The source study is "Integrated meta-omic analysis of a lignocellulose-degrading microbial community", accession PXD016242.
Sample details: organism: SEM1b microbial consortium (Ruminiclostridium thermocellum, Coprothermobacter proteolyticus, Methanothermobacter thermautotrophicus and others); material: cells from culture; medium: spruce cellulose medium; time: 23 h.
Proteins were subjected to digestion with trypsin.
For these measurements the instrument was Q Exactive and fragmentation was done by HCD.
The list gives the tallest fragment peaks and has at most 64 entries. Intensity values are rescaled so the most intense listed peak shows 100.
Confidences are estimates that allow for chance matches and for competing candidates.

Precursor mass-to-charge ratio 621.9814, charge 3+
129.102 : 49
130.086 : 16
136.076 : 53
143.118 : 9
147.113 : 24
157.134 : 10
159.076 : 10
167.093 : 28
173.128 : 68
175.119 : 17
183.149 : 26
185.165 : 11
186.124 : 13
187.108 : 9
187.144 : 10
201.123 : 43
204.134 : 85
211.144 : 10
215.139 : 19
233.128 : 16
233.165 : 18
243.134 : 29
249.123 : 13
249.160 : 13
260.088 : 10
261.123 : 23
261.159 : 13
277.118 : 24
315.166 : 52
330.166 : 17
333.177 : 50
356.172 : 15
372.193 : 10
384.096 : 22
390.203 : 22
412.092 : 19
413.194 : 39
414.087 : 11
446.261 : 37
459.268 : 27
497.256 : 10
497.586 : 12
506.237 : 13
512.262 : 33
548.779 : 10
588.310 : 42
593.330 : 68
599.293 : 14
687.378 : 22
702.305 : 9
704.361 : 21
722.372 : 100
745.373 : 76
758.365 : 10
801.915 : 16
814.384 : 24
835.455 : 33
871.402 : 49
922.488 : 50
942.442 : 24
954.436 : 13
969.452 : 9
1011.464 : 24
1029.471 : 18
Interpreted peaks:
ion	m/z
y1 +K	147.113
y2 +G	204.134
y3 +E	333.177
y3++	167.093
y4 +L	446.261
y5 +F	593.330
y6 +E	722.372
y7 +L	835.455
y8 +S	922.488
b3 +FAH[Carbamidomethyl]	413.194
b4 +V	512.262
b5 +S	599.293
b8 +TGG	814.384
b9 +G	871.402
b10 +A	942.442
b11 +S	1029.471
y1-H2O	129.102
y1-NH3	130.086
y2-H2O	186.124
y2-NH3	187.108
y3-H2O	315.166
y6-H2O	704.361
b11-H2O	1011.464
b11-H2O++	506.237
int TG	159.076
int SL-CO	173.128
int SL	201.123
int LE-CO	215.139
int FL-CO	233.165
int LE	243.134
int EF-CO	249.123
int FL	261.159
int EF	277.118
int SLE	330.166
int LEF-H2O	372.193
int LEF	390.203
ID: FAH[Carbamidomethyl]VSTGGGASLEFLEGK (45%) / [Carbamidomethyl]-FAHVSTGGGASLEFLEGK (20%) / none of these (35%)
Observed mass: 1862.922 Da